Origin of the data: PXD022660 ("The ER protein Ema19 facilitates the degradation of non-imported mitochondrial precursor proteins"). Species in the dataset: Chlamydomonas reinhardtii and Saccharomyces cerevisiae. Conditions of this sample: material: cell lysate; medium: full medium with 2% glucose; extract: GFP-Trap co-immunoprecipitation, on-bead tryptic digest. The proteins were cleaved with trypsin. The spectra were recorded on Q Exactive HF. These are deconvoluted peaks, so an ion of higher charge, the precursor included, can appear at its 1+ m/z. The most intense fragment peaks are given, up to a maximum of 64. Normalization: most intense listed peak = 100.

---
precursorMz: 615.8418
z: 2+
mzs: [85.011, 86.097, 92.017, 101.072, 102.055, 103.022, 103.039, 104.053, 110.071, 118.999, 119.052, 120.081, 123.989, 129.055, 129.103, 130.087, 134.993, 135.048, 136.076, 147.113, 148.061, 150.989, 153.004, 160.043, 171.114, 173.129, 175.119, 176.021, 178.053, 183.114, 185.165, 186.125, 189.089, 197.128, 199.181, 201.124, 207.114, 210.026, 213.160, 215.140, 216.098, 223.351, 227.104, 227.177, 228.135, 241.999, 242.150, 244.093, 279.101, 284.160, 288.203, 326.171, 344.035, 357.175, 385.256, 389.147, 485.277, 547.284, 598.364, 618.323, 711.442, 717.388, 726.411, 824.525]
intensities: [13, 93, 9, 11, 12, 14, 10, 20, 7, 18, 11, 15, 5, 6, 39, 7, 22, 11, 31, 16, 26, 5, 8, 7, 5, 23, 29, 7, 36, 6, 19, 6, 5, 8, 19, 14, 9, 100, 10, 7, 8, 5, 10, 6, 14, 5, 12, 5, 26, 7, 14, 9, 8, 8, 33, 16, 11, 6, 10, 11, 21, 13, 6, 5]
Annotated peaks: 86.097 = imm L/I, 101.072 = imm Q, 102.055 = imm E, 104.053 = imm M, 148.061 = y1, 199.181 = a2, 227.177 = b2, 279.101 = y2, 357.175 = internal-ENI, 389.147 = y3-H2O, 485.277 = internal-LKEN, 711.442 = b6, 824.525 = b7
Proposed sequence: LLKENIIQME 0.85
Calculated monoisotopic mass: 1229.6690 Da
Error: +0.1 ppm
Matched intensity: 28%
Bond coverage: 5 of 9
Protein's organism: Saccharomyces cerevisiae
Measured neutral mass: 1229.669 Da
Peptide ends: one end was not made by the enzyme